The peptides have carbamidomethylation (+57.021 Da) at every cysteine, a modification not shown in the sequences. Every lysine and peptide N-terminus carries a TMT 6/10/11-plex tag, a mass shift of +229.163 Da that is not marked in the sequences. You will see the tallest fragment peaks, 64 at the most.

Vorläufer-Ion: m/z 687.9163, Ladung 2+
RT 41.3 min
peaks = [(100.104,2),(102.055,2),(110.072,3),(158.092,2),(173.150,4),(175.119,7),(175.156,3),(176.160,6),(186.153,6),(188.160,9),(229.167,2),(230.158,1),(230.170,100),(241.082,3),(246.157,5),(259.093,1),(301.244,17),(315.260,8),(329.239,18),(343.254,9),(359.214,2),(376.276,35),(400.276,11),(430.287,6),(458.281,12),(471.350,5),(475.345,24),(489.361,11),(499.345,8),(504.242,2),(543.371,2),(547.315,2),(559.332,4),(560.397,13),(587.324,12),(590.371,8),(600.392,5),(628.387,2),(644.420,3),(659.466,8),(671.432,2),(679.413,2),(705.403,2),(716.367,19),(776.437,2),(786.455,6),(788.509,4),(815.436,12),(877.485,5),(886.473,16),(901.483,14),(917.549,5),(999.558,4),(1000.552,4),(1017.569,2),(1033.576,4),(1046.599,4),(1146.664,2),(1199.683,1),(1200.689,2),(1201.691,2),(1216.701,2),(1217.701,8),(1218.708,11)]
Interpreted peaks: y(1) = 376.276, y(2) = 489.361, y(3) = 560.397, y(4) = 659.466, y(5) = 788.509, y(6) = 917.549, y(7) = 1046.599, b(1) = 329.239, b(2) = 458.281, b(3) = 587.324, b(4) = 716.367, b(5) = 815.436, b(6) = 886.473, b(7) = 999.558, y(2)-18 = 471.350, y(3)-17 = 543.371, a(1) = 301.244, a(2) = 430.287, a(3) = 559.332, immonium E = 102.055, cleaved tag = 230.170, b(7) isotope = 1000.552
Leading candidate: VEEEVALK
Certainty: confident, 99%
Modified residues: only the fixed ones
Chemical formula: C56[13C]8H109N11[15N]2O19
Taxon: Mus musculus
Residues whose order the peaks leave open: none

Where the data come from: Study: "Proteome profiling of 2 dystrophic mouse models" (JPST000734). The sample analysed here came from Mus musculus. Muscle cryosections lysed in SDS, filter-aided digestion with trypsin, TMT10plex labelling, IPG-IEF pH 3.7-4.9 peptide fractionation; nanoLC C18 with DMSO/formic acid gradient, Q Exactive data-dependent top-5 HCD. Sample conditions: strain: C57BL/6 background; material: tibialis anterior muscle; health: mixed: healthy and Duchenne muscular dystrophy models; time: 16 weeks of age; multiplexed genotypes: wild type, mdx, mdx52 (3 mice each); fraction: IEF fraction 33. Enzymatic digestion was performed using trypsin. The mass spectrometer used was Q Exactive, with HCD as the fragmentation method.